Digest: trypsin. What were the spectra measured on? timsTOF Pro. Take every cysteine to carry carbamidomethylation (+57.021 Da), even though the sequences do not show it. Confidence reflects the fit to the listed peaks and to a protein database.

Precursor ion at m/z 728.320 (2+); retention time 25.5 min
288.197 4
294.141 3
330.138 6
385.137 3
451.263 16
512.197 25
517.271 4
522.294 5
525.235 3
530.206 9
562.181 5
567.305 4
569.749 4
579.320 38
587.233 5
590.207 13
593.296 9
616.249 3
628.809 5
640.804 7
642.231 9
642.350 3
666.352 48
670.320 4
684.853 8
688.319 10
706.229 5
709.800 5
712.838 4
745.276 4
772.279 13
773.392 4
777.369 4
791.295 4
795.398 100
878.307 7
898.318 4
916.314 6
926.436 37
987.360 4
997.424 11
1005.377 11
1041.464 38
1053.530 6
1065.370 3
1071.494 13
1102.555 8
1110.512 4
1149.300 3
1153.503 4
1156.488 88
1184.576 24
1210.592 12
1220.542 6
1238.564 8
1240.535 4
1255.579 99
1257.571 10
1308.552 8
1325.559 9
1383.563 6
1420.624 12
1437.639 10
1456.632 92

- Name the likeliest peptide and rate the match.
  EAVDDMESGAYLR
Assignment confidence: high

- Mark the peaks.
  451.263 (y3); 512.197 (b5-H2O); 530.206 (b5); 579.320 (y5); 666.352 (y6); 772.279 (b7-H2O); 795.398 (y7); 926.436 (y8); 987.360 (b10-H2O); 1005.377 (b10); 1041.464 (y9); 1156.488 (y10)